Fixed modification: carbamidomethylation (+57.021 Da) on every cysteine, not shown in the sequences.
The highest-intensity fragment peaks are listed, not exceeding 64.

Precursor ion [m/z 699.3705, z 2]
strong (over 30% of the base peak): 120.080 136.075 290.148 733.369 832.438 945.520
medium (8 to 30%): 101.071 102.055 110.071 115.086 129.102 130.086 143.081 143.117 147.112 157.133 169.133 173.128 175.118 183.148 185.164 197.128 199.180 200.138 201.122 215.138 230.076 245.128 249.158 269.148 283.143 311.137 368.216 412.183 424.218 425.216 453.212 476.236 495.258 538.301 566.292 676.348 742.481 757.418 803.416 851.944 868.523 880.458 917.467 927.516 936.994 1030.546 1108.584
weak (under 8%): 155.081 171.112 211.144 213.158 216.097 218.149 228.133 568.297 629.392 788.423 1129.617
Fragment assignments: 120.08 is F immonium, 733.37 is y7, 832.44 is y8, 945.52 is y9, 290.15 is b3, 136.08 is Y immonium, 1108.58 is y10, 129.10 is y1-H2O, 453.21 is b4, 283.14 is internal FY-CO, 147.11 is y1, 425.22 is a4, 201.12 is y2-NH3, 566.29 is b5, 311.14 is internal FY, 676.35 is y6, 185.16 is internal LV-CO, 538.30 is a5, 143.08 is b2, 130.09 is y1-NH3, 476.24 is y4, 424.22 is internal FYL, 115.09 is a2, 927.52 is y9-H2O, 495.26 is internal AFYL, 102.06 is E immonium, 200.14 is y2-H2O, 213.16 is internal LV, 218.15 is y2
Potential peptides:
1. AAFYLVGSIEEAK - 0.99
Modified residues: none
Neutral mass: 1396.726 Da
Order taken from the database: S8-I9

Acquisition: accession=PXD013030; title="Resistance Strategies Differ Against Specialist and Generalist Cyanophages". The sample: organism: Synechococcus; treatment: cyanophage infection. The sample was digested using trypsin. Precursors were fragmented using HCD; instrument: Q Exactive.